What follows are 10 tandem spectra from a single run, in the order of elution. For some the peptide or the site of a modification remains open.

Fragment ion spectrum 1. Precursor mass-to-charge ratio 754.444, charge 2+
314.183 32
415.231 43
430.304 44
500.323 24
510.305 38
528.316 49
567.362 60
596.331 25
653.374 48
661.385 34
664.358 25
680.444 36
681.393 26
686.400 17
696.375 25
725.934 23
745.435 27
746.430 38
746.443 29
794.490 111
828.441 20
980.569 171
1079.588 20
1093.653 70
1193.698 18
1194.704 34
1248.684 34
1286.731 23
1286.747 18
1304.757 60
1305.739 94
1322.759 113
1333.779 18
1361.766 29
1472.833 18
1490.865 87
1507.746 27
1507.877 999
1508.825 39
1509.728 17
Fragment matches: 430.304 = y4, 567.362 = y5 +H, 680.444 = y6 +L, 794.490 = y7 +N, 980.569 = y8 +W, 1093.653 = y9 +L, 1194.704 = y10 +T, 1322.759 = y11 +Q, 725.934 = y12++ +K, 314.183 = b3 +GKQ, 415.231 = b4 +T, 528.316 = b5 +L, 828.441 = b7 +WN, 596.331 = b10++ +LHL, 1248.684 = b11 +G, 1361.766 = b12 +I, 681.393 = b12++, 1304.757 = y11-H2O, 1305.739 = y11-NH3, 653.374 = y11-NH3++, 510.305 = b5-H2O, 500.323 = a5, 1333.779 = a12, 745.435 = prec-H2O++, 1507.877 = prec
Proposed sequence: GKQTLWNLHLGIK
Assignment confidence: 0.99
Not ruled out: none in contention
Modifications: none

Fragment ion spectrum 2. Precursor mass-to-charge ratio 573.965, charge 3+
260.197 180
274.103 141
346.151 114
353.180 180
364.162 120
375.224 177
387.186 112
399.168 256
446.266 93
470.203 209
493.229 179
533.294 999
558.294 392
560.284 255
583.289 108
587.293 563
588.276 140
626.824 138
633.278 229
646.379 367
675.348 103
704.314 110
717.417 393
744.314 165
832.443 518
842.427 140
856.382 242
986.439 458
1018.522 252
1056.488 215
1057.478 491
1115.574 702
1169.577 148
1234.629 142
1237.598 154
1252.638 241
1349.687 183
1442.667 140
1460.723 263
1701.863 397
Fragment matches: 260.197 = y2 +LK, 375.224 = y3 +D, 446.266 = y4 +A, 533.294 = y5 +S, 646.379 = y6 +L, 717.417 = y7 +A, 832.443 = y8 +D, 1018.522 = y9 +W, 1115.574 = y10 +P, 558.294 = y10++, 1252.638 = y11 +H, 626.824 = y11++, 1349.687 = y12 +P, 675.348 = y12++, 1234.629 = y11-H2O, 1460.723 = y13-H2O, 353.180 = b3-H2O, 587.293 = b5-H2O, 588.276 = b5-NH3, 986.439 = b8-NH3, 493.229 = b8-H2O++, 1056.488 = b9-H2O, 1057.478 = b9-NH3, 1169.577 = b10-H2O, 1442.667 = b13-H2O, 274.103 = internal SAD, 346.151 = internal EPH-H2O, 364.162 = internal EPH, 387.186 = internal DALS, 399.168 = internal PWD, 470.203 = internal PWDA, 583.289 = internal PWDAL, 633.278 = internal PHPWD, 704.314 = internal PHPWDA
Proposed sequence: QLEPHPWDALSADLK
Assignment confidence: 0.99
Not ruled out: none in contention
Modifications: none

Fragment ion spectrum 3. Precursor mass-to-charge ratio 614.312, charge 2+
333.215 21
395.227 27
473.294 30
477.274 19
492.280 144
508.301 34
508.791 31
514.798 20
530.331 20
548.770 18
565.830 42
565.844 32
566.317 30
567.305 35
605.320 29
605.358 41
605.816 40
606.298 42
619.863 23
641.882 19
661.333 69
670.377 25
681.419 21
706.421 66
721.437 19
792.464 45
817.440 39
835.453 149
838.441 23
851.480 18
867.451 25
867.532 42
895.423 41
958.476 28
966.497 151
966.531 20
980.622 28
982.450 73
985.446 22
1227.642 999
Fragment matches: 395.227 = y3 +FTK, 492.280 = y4 +P, 605.358 = y5 +L, 706.421 = y6 +T, 835.453 = y7 +E, 966.497 = y8 +M, 817.440 = y7-H2O, 548.770 = y9-NH3++
Proposed sequence: NFMETLPFTK
Assignment confidence: 0.99
Not ruled out: none in contention
Modifications: none

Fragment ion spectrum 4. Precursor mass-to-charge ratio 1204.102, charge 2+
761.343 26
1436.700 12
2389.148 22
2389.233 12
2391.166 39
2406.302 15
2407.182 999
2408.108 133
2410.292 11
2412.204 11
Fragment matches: 1436.700 = y12, 761.343 = b6, 2407.182 = prec
Proposed sequence: NFLEQEPIPGIAWEYEDTKK
Assignment confidence: 0.60
Not ruled out: none of these, 0.40

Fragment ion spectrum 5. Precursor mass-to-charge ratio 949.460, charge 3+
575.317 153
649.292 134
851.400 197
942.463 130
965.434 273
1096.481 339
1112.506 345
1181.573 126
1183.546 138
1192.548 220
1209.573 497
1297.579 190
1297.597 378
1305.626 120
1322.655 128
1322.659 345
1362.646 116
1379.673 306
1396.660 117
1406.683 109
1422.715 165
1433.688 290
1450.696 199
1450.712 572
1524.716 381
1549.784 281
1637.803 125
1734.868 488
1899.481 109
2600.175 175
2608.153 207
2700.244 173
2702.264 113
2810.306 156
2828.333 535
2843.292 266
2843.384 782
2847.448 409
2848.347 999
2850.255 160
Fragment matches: 575.317 = y5, 1112.506 = y9, 1183.546 = y10 +A, 1297.579 = y11 +N, 649.292 = y11++, 1396.660 = y12 +V, 1524.716 = y14 +GA, 1637.803 = y15 +I, 851.400 = b8, 965.434 = b9 +N, 1096.481 = b10 +M, 1209.573 = b11 +L, 1322.655 = b12 +I, 1379.673 = b13 +G, 1450.712 = b14 +A, 1549.784 = b15 +V, 1734.868 = b17 +NA, 2700.244 = b25, 1192.548 = b11-NH3, 1305.626 = b12-NH3, 1362.646 = b13-NH3, 1433.688 = b14-NH3, 1181.573 = a11, 1422.715 = a14
Proposed sequence: GHLDNISNNMLIGAVNAFNM(+15.99)ETNNVK
Assignment confidence: 0.90
Not ruled out: none in contention
Modifications: oxidation on M20

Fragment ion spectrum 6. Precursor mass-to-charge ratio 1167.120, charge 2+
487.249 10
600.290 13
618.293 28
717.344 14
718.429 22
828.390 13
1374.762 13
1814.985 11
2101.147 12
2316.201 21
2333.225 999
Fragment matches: 718.429 = y6, 1374.762 = y12, 1814.985 = y16, 2101.147 = y19 +SAQ, 618.293 = b6, 600.290 = b6-H2O, 828.390 = b8-H2O, 2333.225 = prec
Proposed sequence: MTSAQVVELGLNDEKIMSLVR
Assignment confidence: 0.90
Not ruled out: none in contention
Modifications: none

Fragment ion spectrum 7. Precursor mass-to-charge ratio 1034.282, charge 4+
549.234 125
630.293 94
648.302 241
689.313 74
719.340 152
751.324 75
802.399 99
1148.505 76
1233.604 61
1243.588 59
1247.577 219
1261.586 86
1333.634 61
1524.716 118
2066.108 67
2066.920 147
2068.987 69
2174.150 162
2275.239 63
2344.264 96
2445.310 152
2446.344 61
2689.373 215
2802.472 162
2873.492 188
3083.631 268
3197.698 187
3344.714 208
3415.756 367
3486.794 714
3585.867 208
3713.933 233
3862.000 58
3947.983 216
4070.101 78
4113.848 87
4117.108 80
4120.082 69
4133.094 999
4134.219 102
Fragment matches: 2174.150 = y18, 2344.264 = y20 +AV, 2445.310 = y21 +T, 2689.373 = y23 +DE, 2802.472 = y24 +L, 2873.492 = y25 +A, 3083.631 = y27 +PI, 3197.698 = y28 +N, 3344.714 = y29 +M(+15.99), 3415.756 = y30 +A, 3486.794 = y31 +A, 3585.867 = y32 +V, 3713.933 = y33 +Q, 3947.983 = y35 +SM(+15.99), 549.234 = b5, 648.302 = b6 +V, 719.340 = b7 +A, 1148.505 = b11, 1261.586 = b12 +I, 630.293 = b6-H2O, 1243.588 = b12-H2O, 1233.604 = a12
Proposed sequence: SVSM(+15.99)QVAAM(+15.99)NPIALDETAVSQETIDKELEIERELLTK
Assignment confidence: 0.90
Not ruled out: none in contention
Modifications: oxidation on M4 and oxidation on M9

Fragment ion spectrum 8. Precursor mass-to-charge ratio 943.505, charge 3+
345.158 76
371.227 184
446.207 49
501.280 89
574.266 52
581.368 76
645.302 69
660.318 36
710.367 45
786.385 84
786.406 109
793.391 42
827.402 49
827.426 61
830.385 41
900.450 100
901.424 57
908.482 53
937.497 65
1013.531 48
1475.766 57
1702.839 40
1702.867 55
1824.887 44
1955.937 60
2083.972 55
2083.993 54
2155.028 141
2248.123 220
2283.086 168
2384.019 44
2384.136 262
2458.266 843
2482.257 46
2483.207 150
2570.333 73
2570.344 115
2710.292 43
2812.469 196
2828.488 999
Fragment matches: 786.406 = y7, 900.450 = y8 +N, 1013.531 = y9 +I, 2248.123 = y19, 2458.266 = y21 +PL, 371.227 = b3 +EKI, 581.368 = b5 +PL, 1702.867 = b14, 908.482 = b15++ +I, 937.497 = prec-H2O+++, 2828.488 = prec
Proposed sequence: EKIPLPQFQSLEEYIINSTIHSNK
Assignment confidence: 0.90
Not ruled out: none in contention
Modifications: none

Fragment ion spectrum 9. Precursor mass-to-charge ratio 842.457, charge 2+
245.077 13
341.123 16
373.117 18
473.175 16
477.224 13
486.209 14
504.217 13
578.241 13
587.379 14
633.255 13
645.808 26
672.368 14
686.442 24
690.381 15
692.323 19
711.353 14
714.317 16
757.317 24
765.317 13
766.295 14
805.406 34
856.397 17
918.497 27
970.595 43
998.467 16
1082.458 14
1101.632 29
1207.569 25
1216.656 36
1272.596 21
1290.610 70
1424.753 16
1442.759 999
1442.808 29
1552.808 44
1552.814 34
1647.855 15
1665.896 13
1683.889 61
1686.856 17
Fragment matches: 587.379 = y5, 686.442 = y6 +V, 970.595 = y9 +GNL, 1101.632 = y10 +M, 1216.656 = y11 +D, 1442.759 = y13 +PE, 714.317 = b6, 998.467 = b9 +GNL, 1424.753 = y13-H2O, 1552.808 = y14-H2O, 245.077 = internal ED
Proposed sequence: IQPEDMGNLVVDILK
Assignment confidence: 0.90
Not ruled out: none in contention
Modifications: none

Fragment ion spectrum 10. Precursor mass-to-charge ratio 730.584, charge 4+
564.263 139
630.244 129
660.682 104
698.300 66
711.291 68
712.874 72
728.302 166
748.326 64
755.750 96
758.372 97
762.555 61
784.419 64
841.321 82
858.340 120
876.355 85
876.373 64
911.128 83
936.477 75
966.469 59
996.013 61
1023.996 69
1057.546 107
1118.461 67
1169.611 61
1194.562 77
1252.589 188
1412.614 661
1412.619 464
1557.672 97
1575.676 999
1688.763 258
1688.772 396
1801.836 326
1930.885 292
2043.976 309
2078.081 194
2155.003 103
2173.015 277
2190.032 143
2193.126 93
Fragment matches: 1252.589 = y11, 1412.614 = y12 +C(+57.02), 1575.676 = y13 +Y, 1688.763 = y14 +L, 1801.836 = y15 +I, 1930.885 = y16 +E, 2043.976 = y17 +I, 2173.015 = y18 +E, 876.355 = b8, 698.300 = y12-NH3++, 1557.672 = y13-H2O, 2155.003 = y18-H2O, 630.244 = b6-H2O, 858.340 = b8-H2O
Proposed sequence: ETTSNDVEIEILYC(+57.02)GVC(+57.02)HSDLHTAR
Assignment confidence: 0.90
Not ruled out: none in contention
Modifications: carbamidomethylation on C14 and carbamidomethylation on C17

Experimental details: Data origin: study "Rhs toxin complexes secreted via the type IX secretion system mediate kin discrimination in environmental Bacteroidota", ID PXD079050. The sample material stems from Chryseobacterium nematophagum. The sample: material: culture supernatant (secreted proteins); time: overnight culture; extract: TCA precipitation. Digestion enzyme: trypsin. These spectra were measured on timsTOF HT.